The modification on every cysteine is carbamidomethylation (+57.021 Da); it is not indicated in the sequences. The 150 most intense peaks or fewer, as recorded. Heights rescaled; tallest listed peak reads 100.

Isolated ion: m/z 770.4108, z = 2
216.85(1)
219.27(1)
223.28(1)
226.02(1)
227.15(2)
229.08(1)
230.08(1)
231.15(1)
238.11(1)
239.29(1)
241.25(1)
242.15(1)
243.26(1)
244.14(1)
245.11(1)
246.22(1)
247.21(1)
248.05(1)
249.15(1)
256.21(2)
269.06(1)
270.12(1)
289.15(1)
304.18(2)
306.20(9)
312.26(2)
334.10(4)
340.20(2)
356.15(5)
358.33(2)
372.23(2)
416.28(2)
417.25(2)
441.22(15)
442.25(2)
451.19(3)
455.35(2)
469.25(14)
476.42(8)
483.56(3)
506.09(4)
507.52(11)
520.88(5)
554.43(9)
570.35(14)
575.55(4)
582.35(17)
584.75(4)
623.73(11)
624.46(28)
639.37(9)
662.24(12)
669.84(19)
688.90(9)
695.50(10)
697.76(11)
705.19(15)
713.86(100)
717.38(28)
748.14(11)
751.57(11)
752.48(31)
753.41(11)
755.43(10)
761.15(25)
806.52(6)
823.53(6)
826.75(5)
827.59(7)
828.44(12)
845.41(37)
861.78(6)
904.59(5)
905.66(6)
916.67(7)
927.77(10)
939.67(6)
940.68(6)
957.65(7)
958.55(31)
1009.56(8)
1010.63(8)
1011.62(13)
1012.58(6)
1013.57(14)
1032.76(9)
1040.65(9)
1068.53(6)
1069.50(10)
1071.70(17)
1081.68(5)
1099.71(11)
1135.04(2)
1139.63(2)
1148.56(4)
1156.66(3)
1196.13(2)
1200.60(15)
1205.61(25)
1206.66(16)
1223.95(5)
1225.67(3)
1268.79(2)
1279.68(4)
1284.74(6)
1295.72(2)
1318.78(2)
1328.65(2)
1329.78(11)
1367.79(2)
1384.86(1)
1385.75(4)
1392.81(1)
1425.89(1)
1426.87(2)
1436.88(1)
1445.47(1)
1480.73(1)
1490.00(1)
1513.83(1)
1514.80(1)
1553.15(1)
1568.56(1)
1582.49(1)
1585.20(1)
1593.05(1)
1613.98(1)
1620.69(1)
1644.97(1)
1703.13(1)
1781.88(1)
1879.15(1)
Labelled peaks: y12++ 713.86; y7 845.41; y8 958.55; y6 717.38; y9 1071.70; b5 582.35; y10 1200.60; y4 or a4 441.22; y5 570.35; b4 469.25; y7-NH3 828.44; y11 1329.78; b9 1099.71; b6 695.50; a5 554.43; b7 823.53; b11 1284.74; b7-NH3 806.52; b9-H2O 1081.68; b12 1385.75; b4-H2O 451.19; b10 1156.66; y12 1426.87; b3 340.20; b10-NH3 1139.63; y2 256.21; b12-H2O 1367.79
Peptide: IPEELLQFEGQTK[Label:13C(6)15N(2)] 99%
Modifications: a heavy SILAC label on K13 | Monoisotopic mass: 1538.8072 Da | Mass error: -0.1 ppm | Order taken from the database: none

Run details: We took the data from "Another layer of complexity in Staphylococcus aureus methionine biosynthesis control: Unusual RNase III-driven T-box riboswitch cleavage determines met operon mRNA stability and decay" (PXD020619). Taxon: Staphylococcus aureus subsp. aureus str. Newman. Sample details: strain: Newman; material: cells; medium: chemically defined medium without methionine; treatment: methionine addition after methionine deprivation; dose: 10 mM methionine. The peptides result from digestion with trypsin. Low-resolution MS/MS; allow 0.5 m/z on fragment masses.